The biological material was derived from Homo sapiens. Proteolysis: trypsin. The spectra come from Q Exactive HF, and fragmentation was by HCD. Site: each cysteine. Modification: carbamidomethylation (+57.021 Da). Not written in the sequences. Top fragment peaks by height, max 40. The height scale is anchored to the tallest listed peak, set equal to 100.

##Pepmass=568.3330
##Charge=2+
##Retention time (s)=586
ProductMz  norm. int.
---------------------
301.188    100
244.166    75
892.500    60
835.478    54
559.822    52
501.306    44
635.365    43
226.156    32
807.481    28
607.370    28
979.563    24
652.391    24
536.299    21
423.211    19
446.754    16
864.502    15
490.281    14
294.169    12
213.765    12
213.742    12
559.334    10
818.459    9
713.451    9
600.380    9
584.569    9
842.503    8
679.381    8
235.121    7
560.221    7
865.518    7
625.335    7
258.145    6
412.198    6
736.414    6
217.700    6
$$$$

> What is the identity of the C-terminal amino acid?
K, lysine.

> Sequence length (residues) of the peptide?
The peptide has 9 residues.

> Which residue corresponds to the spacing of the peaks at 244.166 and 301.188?
That is a gap of 57.022, so it matches glycine (G) (residue mass 57.021).

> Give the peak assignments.
226.156 (y2-H2O), 244.166 (y2), 258.145 (internal-K(+72.02)G), 294.169 (b2), 301.188 (y3), 423.211 (b3), 446.754 (b7++), 490.281 (y8++), 501.306 (y4), 536.299 (b4), 559.334 (p-H2O++), 559.822 (p-NH3++), 600.380 (y5), 607.370 (a5), 635.365 (b5), 713.451 (y6), 807.481 (a6), 818.459 (b6-NH3), 835.478 (b6), 842.503 (y7), 864.502 (a7), 892.500 (b7), 979.563 (y8)

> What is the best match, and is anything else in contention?
* RHELVK(+72.02)GPK | 90%

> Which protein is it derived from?
Replication termination factor 2 (RTF2, Q9BY42), residues 11 to 19.